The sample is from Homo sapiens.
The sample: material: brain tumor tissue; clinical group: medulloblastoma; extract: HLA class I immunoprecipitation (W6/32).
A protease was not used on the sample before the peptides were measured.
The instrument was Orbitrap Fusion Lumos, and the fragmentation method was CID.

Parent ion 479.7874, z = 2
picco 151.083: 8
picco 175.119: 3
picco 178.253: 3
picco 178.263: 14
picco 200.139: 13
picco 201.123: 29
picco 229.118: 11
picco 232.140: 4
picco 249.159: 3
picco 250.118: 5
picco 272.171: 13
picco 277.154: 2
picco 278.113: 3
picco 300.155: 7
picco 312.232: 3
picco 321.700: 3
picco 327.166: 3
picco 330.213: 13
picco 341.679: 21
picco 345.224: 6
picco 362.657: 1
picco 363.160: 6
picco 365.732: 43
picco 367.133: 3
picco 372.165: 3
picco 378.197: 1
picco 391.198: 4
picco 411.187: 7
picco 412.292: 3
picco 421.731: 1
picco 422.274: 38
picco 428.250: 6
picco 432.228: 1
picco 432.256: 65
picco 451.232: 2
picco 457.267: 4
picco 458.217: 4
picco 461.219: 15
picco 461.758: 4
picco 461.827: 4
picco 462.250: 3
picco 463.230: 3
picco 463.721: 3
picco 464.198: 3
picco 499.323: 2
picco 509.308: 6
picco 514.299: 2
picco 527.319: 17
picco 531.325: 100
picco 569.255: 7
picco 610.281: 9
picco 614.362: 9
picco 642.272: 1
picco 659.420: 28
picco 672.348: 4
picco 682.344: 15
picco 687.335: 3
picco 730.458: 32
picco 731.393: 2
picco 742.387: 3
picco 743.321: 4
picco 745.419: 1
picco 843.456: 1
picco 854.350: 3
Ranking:
  DIAKVSIGR - very high, 99%
Mods: none
Chemical formula: C41H75N13O13
Calculated monoisotopic mass: 957.5607 Da
Mass error: -0.5 ppm
Bond coverage: 8 of 8
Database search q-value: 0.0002
Organism: Homo sapiens
Peak assignments:
175.119 y1
232.140 y2
345.224 y3
432.256 y4
531.325 y5
659.420 y6
330.213 y6 2+
730.458 y7
365.732 y7 2+
422.274 y8 2+
229.118 b2
300.155 b3
428.250 b4
527.319 b5
514.299 y5-NH3
321.700 y6-NH3 2+
509.308 b5-H2O
201.123 a2
499.323 a5
200.139 int(AK)
412.292 int(IAKV)